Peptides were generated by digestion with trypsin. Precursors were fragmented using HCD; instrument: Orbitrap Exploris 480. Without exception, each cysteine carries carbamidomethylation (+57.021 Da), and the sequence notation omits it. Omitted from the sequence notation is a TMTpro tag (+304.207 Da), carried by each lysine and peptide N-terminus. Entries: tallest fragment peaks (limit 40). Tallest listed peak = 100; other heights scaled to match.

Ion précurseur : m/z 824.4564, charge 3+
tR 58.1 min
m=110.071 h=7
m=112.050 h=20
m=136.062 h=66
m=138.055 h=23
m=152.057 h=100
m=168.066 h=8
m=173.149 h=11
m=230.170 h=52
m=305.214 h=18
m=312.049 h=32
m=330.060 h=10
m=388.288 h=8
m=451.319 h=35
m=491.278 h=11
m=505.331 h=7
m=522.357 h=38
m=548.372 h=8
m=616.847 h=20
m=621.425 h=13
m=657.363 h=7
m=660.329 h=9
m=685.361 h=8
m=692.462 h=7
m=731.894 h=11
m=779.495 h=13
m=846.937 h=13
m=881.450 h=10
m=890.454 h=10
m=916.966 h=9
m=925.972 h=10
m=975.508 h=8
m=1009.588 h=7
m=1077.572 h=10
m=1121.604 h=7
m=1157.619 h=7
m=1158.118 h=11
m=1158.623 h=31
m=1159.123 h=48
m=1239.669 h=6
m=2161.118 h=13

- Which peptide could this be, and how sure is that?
  GEGHKDTETESAVAK (confident, 99%)

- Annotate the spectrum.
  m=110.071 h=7 imm(H)
m=112.050 h=20 ?
m=136.062 h=66 ?
m=138.055 h=23 ?
m=152.057 h=100 ?
m=168.066 h=8 ?
m=173.149 h=11 ?
m=230.170 h=52 ?
m=305.214 h=18 intact tag
m=312.049 h=32 ?
m=330.060 h=10 ?
m=388.288 h=8 ?
m=451.319 h=35 y_1
m=491.278 h=11 b_2
m=505.331 h=7 y_2-17
m=522.357 h=38 y_2
m=548.372 h=8 ?
m=616.847 h=20 b_6(2+)
m=621.425 h=13 y_3
m=657.363 h=7 a_4
m=660.329 h=9 ?
m=685.361 h=8 b_4
m=692.462 h=7 y_4
m=731.894 h=11 b_8(2+)
m=779.495 h=13 y_5
m=846.937 h=13 b_10(2+)
m=881.450 h=10 b_11-18(2+)
m=890.454 h=10 b_11(2+)
m=916.966 h=9 b_12-18(2+)
m=925.972 h=10 b_12(2+)
m=975.508 h=8 b_13(2+)
m=1009.588 h=7 y_7
m=1077.572 h=10 ?
m=1121.604 h=7 y_8-17
m=1157.619 h=7 ?
m=1158.118 h=11 ?
m=1158.623 h=31 ?
m=1159.123 h=48 ?
m=1239.669 h=6 y_9
m=2161.118 h=13 ?

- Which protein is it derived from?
  Titin (TTN, Q8WZ42), residues 3596 to 3610.

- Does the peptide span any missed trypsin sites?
  1 altogether: after K5.

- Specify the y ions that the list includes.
  y1, y2, y3, y4, y5, y7 and y9.